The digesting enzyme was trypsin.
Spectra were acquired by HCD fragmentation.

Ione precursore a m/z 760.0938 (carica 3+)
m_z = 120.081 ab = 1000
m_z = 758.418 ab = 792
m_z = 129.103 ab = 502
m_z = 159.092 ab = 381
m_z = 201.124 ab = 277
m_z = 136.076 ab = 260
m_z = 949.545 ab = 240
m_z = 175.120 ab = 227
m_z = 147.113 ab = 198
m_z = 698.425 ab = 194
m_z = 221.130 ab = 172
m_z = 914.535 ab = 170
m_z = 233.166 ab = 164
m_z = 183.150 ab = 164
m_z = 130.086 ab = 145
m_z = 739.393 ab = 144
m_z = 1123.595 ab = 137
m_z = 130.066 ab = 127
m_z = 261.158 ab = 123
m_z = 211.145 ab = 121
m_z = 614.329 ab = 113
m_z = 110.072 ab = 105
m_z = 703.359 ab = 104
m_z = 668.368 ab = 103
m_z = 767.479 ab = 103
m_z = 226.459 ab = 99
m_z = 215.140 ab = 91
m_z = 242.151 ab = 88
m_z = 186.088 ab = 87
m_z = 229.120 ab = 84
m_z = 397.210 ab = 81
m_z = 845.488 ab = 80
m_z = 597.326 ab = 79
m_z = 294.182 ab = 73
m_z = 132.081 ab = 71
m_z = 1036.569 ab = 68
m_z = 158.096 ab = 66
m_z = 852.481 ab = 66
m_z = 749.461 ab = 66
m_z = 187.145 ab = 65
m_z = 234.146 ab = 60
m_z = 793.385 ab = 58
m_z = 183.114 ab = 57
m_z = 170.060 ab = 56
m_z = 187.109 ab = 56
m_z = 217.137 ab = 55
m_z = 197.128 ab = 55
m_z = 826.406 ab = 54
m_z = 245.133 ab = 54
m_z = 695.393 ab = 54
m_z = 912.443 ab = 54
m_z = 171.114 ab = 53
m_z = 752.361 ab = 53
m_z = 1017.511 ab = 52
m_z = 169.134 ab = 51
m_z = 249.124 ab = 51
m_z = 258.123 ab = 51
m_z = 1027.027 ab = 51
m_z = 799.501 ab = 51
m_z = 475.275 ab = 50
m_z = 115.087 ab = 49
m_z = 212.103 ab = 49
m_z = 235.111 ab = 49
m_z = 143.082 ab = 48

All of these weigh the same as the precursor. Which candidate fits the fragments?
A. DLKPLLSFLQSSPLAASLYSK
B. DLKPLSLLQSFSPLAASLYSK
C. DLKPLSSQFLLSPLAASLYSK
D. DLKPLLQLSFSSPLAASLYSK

Best fit: A
Matched b and y ions stand at 14 for A, 12 for B, 11 for C and 12 for D.

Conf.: very high
What each peak is: 147.113 is y1, 234.146 is y2, 397.210 is y3, 597.326 is y5, 668.368 is y6, 739.393 is y7, 852.481 is y8, 949.545 is y9, 475.275 is y9++, 1036.569 is y10, 1123.595 is y11, 229.120 is b2, 767.479 is b7, 914.535 is b8, 129.103 is y1-H2O, 130.086 is y1-NH3, 749.461 is b7-H2O, 201.124 is a2, 120.081 is imm F, 136.076 is imm Y